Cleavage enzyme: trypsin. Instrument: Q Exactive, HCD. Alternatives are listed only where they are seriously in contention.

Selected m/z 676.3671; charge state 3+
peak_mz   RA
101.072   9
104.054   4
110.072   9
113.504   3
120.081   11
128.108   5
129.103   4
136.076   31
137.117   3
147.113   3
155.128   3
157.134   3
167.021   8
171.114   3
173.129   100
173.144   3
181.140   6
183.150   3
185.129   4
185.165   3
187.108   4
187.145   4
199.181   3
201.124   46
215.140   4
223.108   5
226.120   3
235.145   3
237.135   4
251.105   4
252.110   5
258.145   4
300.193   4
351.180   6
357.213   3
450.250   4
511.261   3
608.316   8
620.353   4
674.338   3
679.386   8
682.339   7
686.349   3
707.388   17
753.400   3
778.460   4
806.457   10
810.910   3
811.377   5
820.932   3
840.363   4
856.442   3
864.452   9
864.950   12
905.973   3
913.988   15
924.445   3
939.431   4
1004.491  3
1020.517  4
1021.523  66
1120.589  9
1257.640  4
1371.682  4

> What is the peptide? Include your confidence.
TVVSGLVNHVPLEQMQNR[+6.0201] (confidence 0.99)

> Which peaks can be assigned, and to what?
181.140  y_1
682.339  y_5
811.377  y_6
1021.523  y_8
511.261  y_8++
1120.589  y_9
1257.640  y_10
1371.682  y_11
686.349  y_11++
820.932  y_14++
864.452  y_15++
913.988  y_16++
201.124  b_2
300.193  b_3
1004.491  y_8-NH3
753.400  b_8-NH3
173.129  a_2
171.114  internal-GL
187.108  internal-VS
237.135  internal-HV
252.110  internal-NH
258.145  internal-SGL
351.180  internal-VNH
357.213  internal-VSGL
450.250  internal-VNHV
101.072  imm. Q
104.054  imm. M
110.072  imm. H
864.950  y_15++ 13C

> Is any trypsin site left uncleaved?
No site was missed.

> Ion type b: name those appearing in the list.
b2 and b3.

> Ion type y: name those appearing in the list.
y1, y5, y6, y8, y9, y10, y11, y14, y15 and y16.

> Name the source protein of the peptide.
Aminoacyl tRNA synthase complex-interacting multifunctional protein 1 (AIMP1, Q12904), residues 188 to 205.